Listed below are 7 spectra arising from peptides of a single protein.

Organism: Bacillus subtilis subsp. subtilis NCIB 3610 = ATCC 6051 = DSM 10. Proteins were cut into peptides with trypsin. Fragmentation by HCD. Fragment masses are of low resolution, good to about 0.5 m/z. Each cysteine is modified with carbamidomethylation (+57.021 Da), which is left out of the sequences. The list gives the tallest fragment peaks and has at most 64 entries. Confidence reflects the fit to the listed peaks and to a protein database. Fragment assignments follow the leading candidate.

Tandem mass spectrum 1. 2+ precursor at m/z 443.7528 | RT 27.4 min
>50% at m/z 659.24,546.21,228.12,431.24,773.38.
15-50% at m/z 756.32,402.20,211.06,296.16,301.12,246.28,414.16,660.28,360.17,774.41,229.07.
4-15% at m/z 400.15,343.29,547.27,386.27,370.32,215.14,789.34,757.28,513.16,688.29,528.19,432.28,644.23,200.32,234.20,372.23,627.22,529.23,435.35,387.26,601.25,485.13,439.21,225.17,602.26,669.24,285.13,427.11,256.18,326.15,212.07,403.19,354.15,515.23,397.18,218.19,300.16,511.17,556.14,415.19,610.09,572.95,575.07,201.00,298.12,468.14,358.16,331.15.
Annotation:
m/z 246.28: y2
m/z 360.17: y3
m/z 431.24: y4
m/z 546.21: y5
m/z 659.24: y6
m/z 773.38: y7
m/z 228.12: b2
m/z 756.32: y7-NH3
m/z 211.06: b2-NH3
m/z 439.21: b4-NH3
m/z 432.28: y4 iso1
m/z 547.27: y5 iso1
m/z 660.28: y6 iso1
m/z 757.28: y7-NH3 iso1
m/z 774.41: y7 iso1
Top candidate: LNIDANVK, probability 99%

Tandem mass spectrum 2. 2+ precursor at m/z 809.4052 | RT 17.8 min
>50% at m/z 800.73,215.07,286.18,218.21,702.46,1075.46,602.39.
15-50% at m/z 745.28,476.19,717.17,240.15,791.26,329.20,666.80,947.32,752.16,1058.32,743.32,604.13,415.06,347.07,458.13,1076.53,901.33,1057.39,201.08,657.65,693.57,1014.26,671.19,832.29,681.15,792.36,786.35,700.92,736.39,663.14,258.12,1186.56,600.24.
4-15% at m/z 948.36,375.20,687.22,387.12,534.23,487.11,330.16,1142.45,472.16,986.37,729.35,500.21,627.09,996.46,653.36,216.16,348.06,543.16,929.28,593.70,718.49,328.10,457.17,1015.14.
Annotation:
m/z 218.21: y2
m/z 347.07: y3
m/z 476.19: y4
m/z 604.13: y5
m/z 717.17: y6
m/z 832.29: y7
m/z 947.32: y8
m/z 1075.46: y9
m/z 602.39: y10^2
m/z 666.80: y11^2
m/z 702.46: y12^2
m/z 752.16: y13^2
m/z 215.07: b2
m/z 286.18: b3
m/z 415.06: b4
m/z 543.16: b5
m/z 671.19: b6
m/z 786.35: b7
m/z 901.33: b8
m/z 1014.26: b9
m/z 1142.45: b10
m/z 700.92: b12^2
m/z 736.39: b13^2
m/z 201.08: y2-NH3
m/z 1057.39: y9-H2O
m/z 1186.56: y10-NH3
m/z 653.36: b6-H2O
m/z 996.46: b9-H2O
m/z 258.12: a3
m/z 387.12: a4
m/z 800.73: prec-H2O^2
m/z 948.36: y8 iso1
m/z 1015.14: b9 iso1
m/z 1076.53: y9 iso1
Top candidate: DVAEKQDDIKEEAK, probability 99%

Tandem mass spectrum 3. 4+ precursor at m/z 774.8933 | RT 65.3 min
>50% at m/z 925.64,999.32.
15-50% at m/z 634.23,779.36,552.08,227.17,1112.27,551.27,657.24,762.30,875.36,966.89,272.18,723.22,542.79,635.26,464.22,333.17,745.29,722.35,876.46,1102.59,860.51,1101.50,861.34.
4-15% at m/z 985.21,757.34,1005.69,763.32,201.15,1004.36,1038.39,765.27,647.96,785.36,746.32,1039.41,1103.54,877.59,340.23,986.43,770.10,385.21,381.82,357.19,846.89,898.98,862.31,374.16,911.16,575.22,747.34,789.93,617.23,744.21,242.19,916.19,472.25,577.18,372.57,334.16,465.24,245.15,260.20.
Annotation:
m/z 333.17: y3
m/z 464.22: y4
m/z 577.18: y5
m/z 634.23: y6
m/z 762.30: y7
m/z 381.82: y7^2
m/z 875.36: y8
m/z 1004.36: y9
m/z 1101.50: y10
m/z 551.27: y10^2
m/z 272.18: b3
m/z 385.21: b4
m/z 472.25: b5
m/z 374.16: b7^2
m/z 722.35: b13^2
m/z 860.51: b15^2
m/z 745.29: y7-NH3
m/z 1102.59: b19-H2O^2
m/z 357.19: a4
m/z 779.36: b14^2 or b20^3
m/z 465.24: y4 iso1
m/z 635.26: y6 iso1
m/z 746.32: y7-NH3 iso1
m/z 763.32: y7 iso1
m/z 876.46: y8 iso1
Top candidate: AAEISKFDLVTHMIYEFPELQGIMGEK, probability 99%

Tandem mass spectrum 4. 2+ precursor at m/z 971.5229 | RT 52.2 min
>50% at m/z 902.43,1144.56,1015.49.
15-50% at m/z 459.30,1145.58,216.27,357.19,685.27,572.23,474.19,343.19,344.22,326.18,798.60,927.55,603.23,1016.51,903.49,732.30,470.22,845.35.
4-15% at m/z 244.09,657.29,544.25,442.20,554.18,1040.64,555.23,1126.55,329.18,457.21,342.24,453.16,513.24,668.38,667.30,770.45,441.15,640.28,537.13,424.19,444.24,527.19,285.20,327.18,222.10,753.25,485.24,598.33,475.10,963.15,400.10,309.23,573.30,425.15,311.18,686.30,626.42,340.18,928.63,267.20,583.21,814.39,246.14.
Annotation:
m/z 246.14: y2
m/z 343.19: y3
m/z 474.19: y4
m/z 603.23: y5
m/z 732.30: y6
m/z 845.35: y7
m/z 902.43: y8
m/z 1015.49: y9
m/z 1144.56: y10
m/z 216.27: b2
m/z 459.30: b4
m/z 572.23: b5
m/z 685.27: b6
m/z 798.60: b7
m/z 927.55: b8
m/z 1040.64: b9
m/z 457.21: y4-NH3
m/z 1126.55: y10-H2O
m/z 441.15: b4-H2O
m/z 442.20: b4-NH3
m/z 554.18: b5-H2O
m/z 667.30: b6-H2O
m/z 668.38: b6-NH3
m/z 544.25: a5
m/z 657.29: a6
m/z 770.45: a7
m/z 326.18: b3-H2O or y3-NH3
m/z 475.10: y4 iso1
m/z 573.30: b5 iso1
m/z 686.30: b6 iso1
m/z 903.49: y8 iso1
m/z 928.63: b8 iso1
m/z 1016.51: y9 iso1
m/z 1145.58: y10 iso1
Top candidate: SKQDLLLEIGLEEMPAR, probability 99%

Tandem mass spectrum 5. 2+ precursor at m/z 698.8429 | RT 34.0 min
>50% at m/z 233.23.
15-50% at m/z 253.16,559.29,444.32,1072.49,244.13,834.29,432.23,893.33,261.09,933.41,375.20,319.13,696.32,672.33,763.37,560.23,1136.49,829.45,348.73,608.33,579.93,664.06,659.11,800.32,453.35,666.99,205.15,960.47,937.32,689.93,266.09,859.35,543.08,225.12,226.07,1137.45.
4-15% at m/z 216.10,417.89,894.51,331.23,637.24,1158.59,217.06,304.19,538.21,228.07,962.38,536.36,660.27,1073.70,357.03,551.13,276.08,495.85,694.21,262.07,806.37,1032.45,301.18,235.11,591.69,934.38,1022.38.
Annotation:
m/z 262.07: y2
m/z 319.13: y3
m/z 432.23: y4
m/z 560.23: y5
m/z 806.37: y7
m/z 893.33: y8
m/z 1022.38: y9
m/z 1136.49: y10
m/z 261.09: b2
m/z 375.20: b3
m/z 233.23: a2
m/z 689.93: prec-H2O^2
m/z 894.51: y8 iso1
m/z 1137.45: y10 iso1
Top candidate: FLNESM[Oxidation]VQLGDK, probability 99%

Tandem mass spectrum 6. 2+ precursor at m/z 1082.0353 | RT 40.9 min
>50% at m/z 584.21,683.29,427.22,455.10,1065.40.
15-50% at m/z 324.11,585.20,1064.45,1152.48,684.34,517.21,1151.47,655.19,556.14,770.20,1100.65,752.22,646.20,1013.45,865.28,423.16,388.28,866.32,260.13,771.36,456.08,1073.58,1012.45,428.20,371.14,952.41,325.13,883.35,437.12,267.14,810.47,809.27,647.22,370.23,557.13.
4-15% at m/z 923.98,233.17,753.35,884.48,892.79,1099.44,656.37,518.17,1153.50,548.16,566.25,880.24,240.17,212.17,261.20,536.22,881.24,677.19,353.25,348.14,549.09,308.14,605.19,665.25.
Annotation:
m/z 260.13: y2
m/z 388.28: y3
m/z 517.21: y4
m/z 646.20: y5
m/z 809.27: y6
m/z 880.24: y7
m/z 1064.45: y9
m/z 1151.47: y10
m/z 455.10: b4
m/z 584.21: b5
m/z 683.29: b6
m/z 770.20: b7
m/z 883.35: b8
m/z 1012.45: b9
m/z 1099.44: b10
m/z 370.23: y3-H2O
m/z 371.14: y3-NH3
m/z 437.12: b4-H2O
m/z 566.25: b5-H2O
m/z 665.25: b6-H2O
m/z 752.22: b7-H2O
m/z 233.17: a2
m/z 427.22: a4
m/z 556.14: a5
m/z 655.19: a6
m/z 952.41: b17^2 or y17^2
m/z 456.08: b4 iso1
m/z 518.17: y4 iso1
m/z 585.20: b5 iso1
m/z 684.34: b6 iso1
m/z 753.35: b7-H2O iso1
m/z 884.48: b8 iso1
Top candidate: FLGHEVSIESPSAYEEQLK, probability 99%

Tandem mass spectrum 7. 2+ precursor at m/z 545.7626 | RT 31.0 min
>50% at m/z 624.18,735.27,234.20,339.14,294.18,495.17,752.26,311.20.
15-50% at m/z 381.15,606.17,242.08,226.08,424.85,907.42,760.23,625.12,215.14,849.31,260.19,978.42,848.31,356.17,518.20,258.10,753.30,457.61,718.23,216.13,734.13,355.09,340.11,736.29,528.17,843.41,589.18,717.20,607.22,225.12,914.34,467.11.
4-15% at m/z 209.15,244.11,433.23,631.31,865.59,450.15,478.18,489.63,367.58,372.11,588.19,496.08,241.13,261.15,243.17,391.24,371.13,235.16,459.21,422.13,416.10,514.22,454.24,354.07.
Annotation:
m/z 234.20: y2
m/z 381.15: y3
m/z 495.17: y4
m/z 624.18: y5
m/z 752.26: y6
m/z 433.23: y7^2
m/z 226.08: b2
m/z 339.14: b3
m/z 467.11: b4
m/z 478.18: y4-NH3
m/z 735.27: y6-NH3
m/z 848.31: y7-NH3
m/z 450.15: b4-NH3
m/z 311.20: a3
m/z 496.08: y4 iso1
m/z 625.12: y5 iso1
m/z 736.29: y6-NH3 iso1
m/z 753.30: y6 iso1
Top candidate: [Gln->pyro-Glu]-QNLQENFSK, probability 99%

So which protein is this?
Glycine--tRNA ligase beta subunit (glyS, P54381).

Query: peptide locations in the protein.
SKQDLLLEIGLEEMPAR (2-18), FLNESMVQLGDK (19-30), DVAEKQDDIKEEAK (60-73), FLGHEVSIESPSAYEEQLK (190-208), LNIDANVK (337-344), AAEISKFDLVTHMIYEFPELQGIMGEK (389-415), QNLQENFSK (611-619).

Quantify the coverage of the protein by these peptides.
Coverage 16% (106/679 residues).